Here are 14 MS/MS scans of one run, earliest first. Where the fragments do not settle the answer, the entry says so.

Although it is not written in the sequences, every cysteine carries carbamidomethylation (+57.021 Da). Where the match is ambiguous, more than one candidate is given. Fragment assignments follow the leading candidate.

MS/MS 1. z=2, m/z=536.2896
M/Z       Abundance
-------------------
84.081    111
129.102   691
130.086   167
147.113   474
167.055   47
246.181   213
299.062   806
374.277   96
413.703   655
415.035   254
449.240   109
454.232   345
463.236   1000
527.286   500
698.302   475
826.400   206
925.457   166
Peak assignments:
y1: 147.11
y2: 246.18
y3: 374.28
b6: 698.30
b7: 826.40
b7++: 413.70
b8: 925.46
b8++: 463.24
y1-H2O: 129.10
y1-NH3: 130.09
y8-H2O++: 449.24
b8-H2O++: 454.23
precursor-H2O++: 527.29
K-NH3 immonium: 84.08
Call: RMGHTDKVK (90%)
Modifications: none
Share of listed intensity explained: 82%
Bond coverage: 3 of 8

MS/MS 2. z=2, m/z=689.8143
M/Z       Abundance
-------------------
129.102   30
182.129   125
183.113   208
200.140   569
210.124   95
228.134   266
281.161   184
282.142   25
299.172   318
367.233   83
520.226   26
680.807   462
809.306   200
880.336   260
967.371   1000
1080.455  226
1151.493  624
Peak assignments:
y4: 520.23
y6: 809.31
y7: 880.34
y8: 967.37
y9: 1080.46
y10: 1151.49
b2: 228.13
b3: 299.17
b2-H2O: 210.12
b3-H2O: 281.16
b3-NH3: 282.14
a2: 200.14
precursor-H2O++: 680.81
Call: QVAISACEQCGR (99%)
Modifications: only the fixed ones
Share of listed intensity explained: 91%
Bond coverage: 6 of 11

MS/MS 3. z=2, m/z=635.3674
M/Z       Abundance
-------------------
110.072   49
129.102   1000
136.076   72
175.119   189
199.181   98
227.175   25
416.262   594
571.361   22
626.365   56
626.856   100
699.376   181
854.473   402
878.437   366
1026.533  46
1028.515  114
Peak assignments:
y1: 175.12
y4: 416.26
y7: 699.38
b2: 227.18
b5: 571.36
b8: 854.47
y10-NH3: 1026.53
a2: 199.18
precursor-H2O++: 626.37
precursor-NH3++: 626.86
Call: LLSTRPADAIGR (90%)
Modifications: none
Share of listed intensity explained: 52%
Bond coverage: 4 of 11

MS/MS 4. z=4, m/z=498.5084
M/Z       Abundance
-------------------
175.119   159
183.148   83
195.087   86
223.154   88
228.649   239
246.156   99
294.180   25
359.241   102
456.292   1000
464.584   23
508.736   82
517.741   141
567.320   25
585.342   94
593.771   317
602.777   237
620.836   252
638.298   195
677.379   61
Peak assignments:
y1: 175.12
y2: 246.16
y3: 359.24
y4: 456.29
y4++: 228.65
y5: 585.34
b2: 195.09
b9++: 517.74
y5-H2O: 567.32
b9-H2O++: 508.74
b11-H2O++: 602.78
b12-H2O++: 638.30
Call: GHTYHHSLTSTALEPIAR (90%)
Modifications: none
Share of listed intensity explained: 74%
Bond coverage: 7 of 17

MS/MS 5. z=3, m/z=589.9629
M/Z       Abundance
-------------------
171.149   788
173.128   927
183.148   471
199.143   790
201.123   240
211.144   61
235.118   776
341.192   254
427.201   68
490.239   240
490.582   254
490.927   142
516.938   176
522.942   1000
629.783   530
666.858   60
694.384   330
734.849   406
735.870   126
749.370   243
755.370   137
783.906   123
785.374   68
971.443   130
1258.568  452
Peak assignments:
y3: 427.20
y7: 755.37
y9: 971.44
y12: 1258.57
y12++: 629.78
y14++: 734.85
y14+++: 490.24
y15++: 785.37
b2: 199.14
a2: 171.15
Call: VVTPISAEDTGGTLHDR (90%)
Modifications: none
Share of listed intensity explained: 41%
Bond coverage: 6 of 16

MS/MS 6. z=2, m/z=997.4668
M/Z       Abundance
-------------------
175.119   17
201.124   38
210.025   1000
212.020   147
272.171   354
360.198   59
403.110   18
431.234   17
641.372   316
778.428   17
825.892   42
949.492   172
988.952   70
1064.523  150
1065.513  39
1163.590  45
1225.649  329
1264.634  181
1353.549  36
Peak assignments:
y1: 175.12
y3: 360.20
y4: 431.23
y6: 641.37
y7: 778.43
y9: 949.49
y10: 1064.52
y11: 1163.59
y12: 1264.63
y16++: 825.89
b13: 1353.55
a2: 201.12
precursor-NH3++: 988.95
DGDD internal: 403.11
Call: DIDGDDVTVDGNHPLAGQR (50%); DLDGDDVTVDGNHPLAGQR (50%)
I/L variants: identical fragment masses.

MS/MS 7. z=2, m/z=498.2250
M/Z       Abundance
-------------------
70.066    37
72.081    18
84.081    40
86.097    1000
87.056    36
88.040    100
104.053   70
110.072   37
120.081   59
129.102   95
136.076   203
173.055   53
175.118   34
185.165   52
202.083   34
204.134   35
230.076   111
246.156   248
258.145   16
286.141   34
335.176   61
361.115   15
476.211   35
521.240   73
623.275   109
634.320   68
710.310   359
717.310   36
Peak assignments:
y1: 175.12
y2: 246.16
y4: 476.21
y5: 623.28
y6: 710.31
b2: 173.06
b3: 286.14
a1: 88.04
a3: 258.15
L/I immonium: 86.10
F immonium: 120.08
Call: DGLSFDDAR (99%)
Modifications: none
Share of listed intensity explained: 67%
Bond coverage: 6 of 8

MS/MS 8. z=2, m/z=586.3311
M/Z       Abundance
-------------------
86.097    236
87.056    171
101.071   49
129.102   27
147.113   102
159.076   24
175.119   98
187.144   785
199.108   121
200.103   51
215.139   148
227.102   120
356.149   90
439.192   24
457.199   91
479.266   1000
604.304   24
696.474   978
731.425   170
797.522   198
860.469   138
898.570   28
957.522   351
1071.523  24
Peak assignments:
y1: 147.11
y7: 731.43
y8: 860.47
y9: 957.52
y9++: 479.27
b2: 215.14
y1-H2O: 129.10
a2: 187.14
PE-CO internal: 199.11
PE internal: 227.10
L/I immonium: 86.10
Call: TLPEETLAAVK (90%)
Modifications: none
Share of listed intensity explained: 63%
Bond coverage: 4 of 10

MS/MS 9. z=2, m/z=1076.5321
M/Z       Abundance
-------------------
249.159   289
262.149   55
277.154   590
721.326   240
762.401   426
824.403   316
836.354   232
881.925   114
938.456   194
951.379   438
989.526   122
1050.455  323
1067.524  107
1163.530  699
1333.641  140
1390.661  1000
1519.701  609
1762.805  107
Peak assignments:
y2: 262.15
y6: 721.33
y7: 836.35
y8: 951.38
y9: 1050.46
y10: 1163.53
y12: 1333.64
y13: 1390.66
y14: 1519.70
y15++: 824.40
y16: 1762.81
y17++: 938.46
b2: 277.15
b6: 762.40
b9: 989.53
a2: 249.16
precursor-H2O++: 1067.52
Call: IYIDKEGGILVDDCEAVSR (99%)
Modifications: only the fixed ones
Share of listed intensity explained: 98%
Bond coverage: 12 of 18

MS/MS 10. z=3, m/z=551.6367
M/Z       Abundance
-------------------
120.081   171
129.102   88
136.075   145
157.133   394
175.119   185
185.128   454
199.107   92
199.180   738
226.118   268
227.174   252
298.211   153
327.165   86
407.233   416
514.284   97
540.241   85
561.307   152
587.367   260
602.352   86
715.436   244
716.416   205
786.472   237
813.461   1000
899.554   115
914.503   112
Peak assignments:
y1: 175.12
y4: 587.37
y5: 716.42
y6: 813.46
y6++: 407.23
y7: 914.50
b2: 227.17
b3: 298.21
b5: 514.28
y9-H2O++: 561.31
a2: 199.18
LA-CO internal: 157.13
LA internal: 185.13
TP internal: 199.11
PQ internal: 226.12
TPQ internal: 327.17
Call: LLADTPQTPELWLR (99%)
Modifications: none
Share of listed intensity explained: 81%
Bond coverage: 8 of 13

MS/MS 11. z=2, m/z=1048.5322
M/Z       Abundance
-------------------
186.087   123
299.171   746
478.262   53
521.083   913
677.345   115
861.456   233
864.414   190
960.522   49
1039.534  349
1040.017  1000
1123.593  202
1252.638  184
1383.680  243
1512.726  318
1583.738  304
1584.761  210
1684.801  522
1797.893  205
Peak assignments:
y5: 677.35
y7: 861.46
y8: 960.52
y9: 1123.59
y10: 1252.64
y11: 1383.68
y12: 1512.73
y13: 1583.74
y14: 1684.80
y15: 1797.89
b2: 186.09
b3: 299.17
precursor-H2O++: 1039.53
precursor-NH3++: 1040.02
Call: QGIITAEMEYVAIRENMK (99%)
Modifications: none
Share of listed intensity explained: 77%
Bond coverage: 11 of 17

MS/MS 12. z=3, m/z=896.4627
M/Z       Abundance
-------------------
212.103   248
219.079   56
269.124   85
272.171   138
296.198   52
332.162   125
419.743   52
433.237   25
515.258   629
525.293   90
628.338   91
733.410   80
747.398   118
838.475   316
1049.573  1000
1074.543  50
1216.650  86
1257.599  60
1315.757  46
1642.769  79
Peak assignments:
y4: 515.26
y5: 628.34
y7: 838.48
y7++: 419.74
y9: 1049.57
y9++: 525.29
b12: 1257.60
b3-H2O: 296.20
PN internal: 212.10
PNG internal: 269.12
Call: LTVINGEPDGNFPNGIPNPLLPENR (60%)

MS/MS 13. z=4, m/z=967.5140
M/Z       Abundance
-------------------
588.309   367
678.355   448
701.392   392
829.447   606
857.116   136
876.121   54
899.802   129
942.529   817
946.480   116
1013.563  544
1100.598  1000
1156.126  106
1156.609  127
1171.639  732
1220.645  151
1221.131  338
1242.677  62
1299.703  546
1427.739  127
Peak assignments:
y5: 588.31
y6: 701.39
y7: 829.45
y8: 942.53
y9: 1013.56
y10: 1100.60
y11: 1171.64
y12: 1242.68
y13: 1299.70
y14: 1427.74
b6: 678.36
b22++: 1156.13
b23++: 1220.65
Call: RATSYVPGSIASITHKVDVNTLEQGAASALQLNEIGR (90%)
Modifications: none
Share of listed intensity explained: 87%
Bond coverage: 12 of 36

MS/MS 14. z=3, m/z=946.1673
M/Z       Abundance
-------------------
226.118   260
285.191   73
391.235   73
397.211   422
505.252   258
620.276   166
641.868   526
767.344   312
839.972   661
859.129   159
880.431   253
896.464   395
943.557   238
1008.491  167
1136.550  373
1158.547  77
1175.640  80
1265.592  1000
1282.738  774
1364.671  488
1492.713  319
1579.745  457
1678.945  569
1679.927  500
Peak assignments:
y8: 943.56
y11: 1282.74
y11++: 641.87
y15: 1678.95
y15++: 839.97
b11: 1158.55
GPA internal: 226.12
PGLE internal: 397.21
Call: FDPQGPAGQFIPGLEPLEGEIVIEKR (60%)

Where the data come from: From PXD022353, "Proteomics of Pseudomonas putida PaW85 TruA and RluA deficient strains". Derived from Pseudomonas putida KT2440. Recorded for this sample: strain: PaW85 (KT2440 isogenic); material: whole cells; genotype: wild type; medium: M9 glucose + casamino acids; time: mid-log phase. The protein sample was treated with trypsin for digestion. MS used: LTQ Orbitrap XL.